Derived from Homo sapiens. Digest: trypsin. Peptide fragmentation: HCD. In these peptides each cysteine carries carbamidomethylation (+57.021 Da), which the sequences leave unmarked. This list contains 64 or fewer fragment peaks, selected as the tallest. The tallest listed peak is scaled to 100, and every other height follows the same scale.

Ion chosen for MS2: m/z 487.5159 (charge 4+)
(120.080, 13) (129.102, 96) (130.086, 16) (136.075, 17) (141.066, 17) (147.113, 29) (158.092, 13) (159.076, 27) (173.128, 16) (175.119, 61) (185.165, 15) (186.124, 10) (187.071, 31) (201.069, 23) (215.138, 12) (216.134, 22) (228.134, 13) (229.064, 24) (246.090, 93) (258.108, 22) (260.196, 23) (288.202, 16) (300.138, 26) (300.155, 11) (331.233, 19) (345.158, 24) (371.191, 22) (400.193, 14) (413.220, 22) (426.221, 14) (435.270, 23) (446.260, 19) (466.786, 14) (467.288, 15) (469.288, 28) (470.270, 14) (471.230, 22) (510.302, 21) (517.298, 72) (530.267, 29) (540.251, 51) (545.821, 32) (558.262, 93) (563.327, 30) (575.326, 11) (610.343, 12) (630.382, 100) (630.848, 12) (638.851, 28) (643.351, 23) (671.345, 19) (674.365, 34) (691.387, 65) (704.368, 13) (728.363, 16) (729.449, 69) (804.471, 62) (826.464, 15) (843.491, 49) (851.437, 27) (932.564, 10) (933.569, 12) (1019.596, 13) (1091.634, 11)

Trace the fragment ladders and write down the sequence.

Precursor at m/z 487.5159 and 4+, hence neutral mass 1946.034 Da.

The y ladder begins at 19.018 (water plus a proton) and is read from the C-terminus:
y1 175.119: +156.101 = R
y2 288.202: +113.083 = L/I
y3 435.270: +147.068 = F
y4 563.327: +128.057 = Q
y5 691.387: +128.060 = Q
y6 804.471: +113.084 = L/I
y7 932.564: +128.093 = K
y8 1019.596: +87.032 = S
Remaining mass between the last y ion and MH+: 927.45 = a gap, left open

Reading from the N-terminal end, the b series starts at a proton (1.007):
b(n) 400.193: +399.186 = a gap, left open
b(n) 471.230: +71.037 = A
b(n) 558.262: +87.032 = S
b(n) 671.345: +113.083 = L/I
b(n) 728.363: +57.018 = G

b 728.363 plus y 1019.596 differs from the neutral mass plus two protons by 200.09 = a gap that may be A + E (this step gives no order)

Partial sequence: <gap 399.186>ASLG<gap 200.09>SKLQQFLR. Each L may be isoleucine.

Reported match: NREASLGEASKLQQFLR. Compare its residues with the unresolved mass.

NRE weighs 399.187, for the gap of 399.186.
EA weighs 200.080, for the gap of 200.09.
Its calculated mass is 1946.033 Da, and the precursor gives 1946.034.

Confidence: firm, 99%
Fragment ions:
Imm-F	120.080
y1-NH3	158.092
y1	175.119
int GEA	258.108
y2	288.202
int LGE	300.155
int LGEA	371.191
b3	400.193
y3	435.270
y7 2+	466.786
y7 2+ iso1	467.288
b4	471.230
y8 2+	510.302
a5	530.267
b5-H2O	540.251
y9 2+	545.821
b5	558.262
y4	563.327
y10 2+	610.343
y11 2+	638.851
a6	643.351
b6	671.345
y5-NH3	674.365
y5	691.387
b7	728.363
y6	804.471
y7	932.564
y8	1019.596